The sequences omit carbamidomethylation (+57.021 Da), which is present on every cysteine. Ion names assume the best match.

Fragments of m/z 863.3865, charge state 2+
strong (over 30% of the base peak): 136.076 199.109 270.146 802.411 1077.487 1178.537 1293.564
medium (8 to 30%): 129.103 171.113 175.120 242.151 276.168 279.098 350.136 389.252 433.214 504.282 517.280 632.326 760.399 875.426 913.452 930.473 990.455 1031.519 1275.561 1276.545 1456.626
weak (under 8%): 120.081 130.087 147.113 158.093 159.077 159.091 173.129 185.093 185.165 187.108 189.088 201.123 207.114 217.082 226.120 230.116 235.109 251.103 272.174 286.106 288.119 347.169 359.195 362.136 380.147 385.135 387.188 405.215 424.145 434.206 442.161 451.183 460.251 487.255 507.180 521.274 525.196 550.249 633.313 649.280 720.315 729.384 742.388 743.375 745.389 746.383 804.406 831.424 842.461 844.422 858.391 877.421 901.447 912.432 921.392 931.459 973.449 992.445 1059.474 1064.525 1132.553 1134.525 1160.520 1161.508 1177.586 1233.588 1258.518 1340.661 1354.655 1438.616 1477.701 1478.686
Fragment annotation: [(175.120, "y1 +R"), (276.168, "y2 +T"), (389.252, "y3 +I"), (504.282, "y4 +D"), (760.399, "y6 +QQ"), (875.426, "y7 +D"), (990.455, "y8 +D"), (1077.487, "y9 +S"), (1178.537, "y10 +T"), (1293.564, "y11 +D"), (1456.626, "y12 +Y"), (199.109, "b2 +(fo)-GL"), (270.146, "b3 +A"), (433.214, "b4 +Y"), (649.280, "b6 +DT"), (158.093, "y1-NH3"), (487.255, "y4-NH3"), (742.388, "y6-H2O"), (743.375, "y6-NH3"), (1059.474, "y9-H2O"), (1160.520, "y10-H2O"), (1161.508, "y10-NH3"), (1275.561, "y11-H2O"), (1276.545, "y11-NH3"), (1438.616, "y12-H2O"), (171.113, "a2"), (242.151, "a3"), (405.215, "a4"), (189.088, "int TS"), (207.114, "int AY-CO"), (217.082, "int DT"), (235.109, "int AY"), (251.103, "int YD-CO"), (279.098, "int YD"), (350.136, "int AYD"), (362.136, "int YDT-H2O"), (380.147, "int YDT"), (451.183, "int AYDT"), (136.076, "immonium Y")]
Best candidate: (fo)-GLAYDTSDDQQDITR (0.85)
Modifications: formylation on the N-terminus | Elemental formula: C70H108N20O31 | Calculated mass: 1724.7489 Da | Precursor error: +5.5 ppm | Share of listed intensity explained: 71% | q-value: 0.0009

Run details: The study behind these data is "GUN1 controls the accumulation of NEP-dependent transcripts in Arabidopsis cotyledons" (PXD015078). The sample was taken from Arabidopsis thaliana. Proteolysis: trypsin. Data were collected on Q Exactive.